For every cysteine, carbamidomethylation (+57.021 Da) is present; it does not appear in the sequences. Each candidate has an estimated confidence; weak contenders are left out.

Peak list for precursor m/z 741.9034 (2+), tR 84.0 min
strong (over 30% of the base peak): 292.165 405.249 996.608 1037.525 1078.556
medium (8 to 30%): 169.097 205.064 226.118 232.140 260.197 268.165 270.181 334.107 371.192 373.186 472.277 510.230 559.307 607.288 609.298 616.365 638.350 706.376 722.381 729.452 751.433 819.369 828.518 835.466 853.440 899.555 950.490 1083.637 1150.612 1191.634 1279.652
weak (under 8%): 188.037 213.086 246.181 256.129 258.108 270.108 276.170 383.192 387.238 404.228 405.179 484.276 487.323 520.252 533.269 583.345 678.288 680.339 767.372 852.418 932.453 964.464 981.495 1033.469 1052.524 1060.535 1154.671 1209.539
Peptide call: YKIPQFFSPDLK
Posterior probability: 99%
Modifications: none; Elemental formula: C73H107N15O18; Calculated mass: 1481.7919 Da; Precursor error: +0.3 ppm; Matched intensity: 34%; Source protein: Protein kinase domain-containing protein (g.16810, A0A1B6EMR9); Protein positions: 280-291; Neutral mass: 1481.792 Da; Order taken from the database: Y1-K2, P9-D10, L11-K12
Fragment annotation: 260.197 y2, 292.165 b2, 373.186 PQF internal, 387.238 b3-H2O, 405.249 b3, 472.277 y4, 510.230 QFFS internal, 520.252 PQFF internal, 559.307 y5, 607.288 PQFFS internal, 706.376 y6, 853.440 y7, 981.495 y8, 1060.535 y9-H2O, 1078.556 y9, 1191.634 y10

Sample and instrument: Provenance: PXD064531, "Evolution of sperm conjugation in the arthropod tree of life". Sample details: organism: Cuerna striata; material: spermatostyles (pooled from several males); extract: SDS-PAGE gel slice, in-gel tryptic digest; fraction: gel slice 2. Protease: trypsin. Run on Orbitrap Fusion Lumos.